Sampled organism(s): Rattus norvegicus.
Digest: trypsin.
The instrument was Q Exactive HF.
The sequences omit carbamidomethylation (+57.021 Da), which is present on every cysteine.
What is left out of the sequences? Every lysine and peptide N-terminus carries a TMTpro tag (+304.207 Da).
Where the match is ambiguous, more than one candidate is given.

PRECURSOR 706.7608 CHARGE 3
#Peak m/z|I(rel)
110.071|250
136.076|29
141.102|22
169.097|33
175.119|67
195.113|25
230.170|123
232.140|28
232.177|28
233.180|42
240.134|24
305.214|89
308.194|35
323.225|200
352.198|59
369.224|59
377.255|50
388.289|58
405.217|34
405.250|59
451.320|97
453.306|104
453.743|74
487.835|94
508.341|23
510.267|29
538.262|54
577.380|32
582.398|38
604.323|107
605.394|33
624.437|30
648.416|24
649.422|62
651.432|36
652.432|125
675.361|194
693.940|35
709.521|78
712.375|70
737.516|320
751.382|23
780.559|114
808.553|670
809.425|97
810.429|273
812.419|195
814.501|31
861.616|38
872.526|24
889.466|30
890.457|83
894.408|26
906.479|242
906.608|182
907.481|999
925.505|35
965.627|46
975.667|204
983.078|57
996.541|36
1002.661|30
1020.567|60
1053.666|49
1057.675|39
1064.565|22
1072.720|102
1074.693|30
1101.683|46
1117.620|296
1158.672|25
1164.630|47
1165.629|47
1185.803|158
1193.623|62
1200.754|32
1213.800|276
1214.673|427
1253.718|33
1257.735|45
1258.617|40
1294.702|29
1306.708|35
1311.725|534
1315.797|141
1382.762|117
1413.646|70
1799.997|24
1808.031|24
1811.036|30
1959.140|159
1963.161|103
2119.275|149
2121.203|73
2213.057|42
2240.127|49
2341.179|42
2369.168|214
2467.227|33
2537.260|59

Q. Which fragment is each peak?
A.
- 175.119: y1 +R
- 369.224: y3 +PP
- 712.375: y7
- 809.425: y8 +P
- 405.217: y8++
- 906.479: y9 +P
- 453.743: y9++
- 737.516: b1 +K
- 808.553: b2 +A
- 453.306: b3++ +P
- 1002.661: b4 +P
- 352.198: y3-NH3
- 709.521: a1
- 780.559: a2
- 308.194: int PPI
- 405.250: int PPPI
- 538.262: int PPGSQA
- 305.214: intact tag

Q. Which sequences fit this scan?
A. KAPPPIPPGSQAPPR (confidence 99%)

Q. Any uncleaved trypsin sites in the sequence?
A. Missed cleavages: 1; C-terminal to K1.